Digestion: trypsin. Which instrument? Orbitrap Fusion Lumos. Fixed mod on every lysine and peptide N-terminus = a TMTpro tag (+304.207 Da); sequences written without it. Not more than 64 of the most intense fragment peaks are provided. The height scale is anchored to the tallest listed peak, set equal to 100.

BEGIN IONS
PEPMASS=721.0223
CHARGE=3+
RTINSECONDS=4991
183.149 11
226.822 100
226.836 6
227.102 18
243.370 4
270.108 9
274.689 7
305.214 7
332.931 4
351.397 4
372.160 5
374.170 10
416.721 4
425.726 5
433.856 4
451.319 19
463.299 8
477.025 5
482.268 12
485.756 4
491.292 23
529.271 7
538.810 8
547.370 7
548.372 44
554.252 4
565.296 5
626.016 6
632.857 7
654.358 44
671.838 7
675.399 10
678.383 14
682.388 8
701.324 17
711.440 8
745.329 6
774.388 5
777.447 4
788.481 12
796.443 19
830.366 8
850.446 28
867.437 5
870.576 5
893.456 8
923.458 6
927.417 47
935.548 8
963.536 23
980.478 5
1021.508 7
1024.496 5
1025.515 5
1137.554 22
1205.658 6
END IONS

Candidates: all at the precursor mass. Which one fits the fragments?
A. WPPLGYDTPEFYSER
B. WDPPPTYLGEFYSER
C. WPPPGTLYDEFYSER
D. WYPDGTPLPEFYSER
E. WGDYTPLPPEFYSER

D. b and y ions matched in the spectrum: 5 for A, 4 for B, 4 for C, 9 for D and 7 for E.

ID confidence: 0.99
Fragment matches:
y4+	554.252
y5+	701.324
y6+	830.366
y7+	927.417
y9+	1137.554
b1+	491.292
b2+	654.358
b5+	923.458
b6+	1024.496
y3-NH3+	374.170
a1+	463.299
internal PDG	270.108
cleaved tag	305.214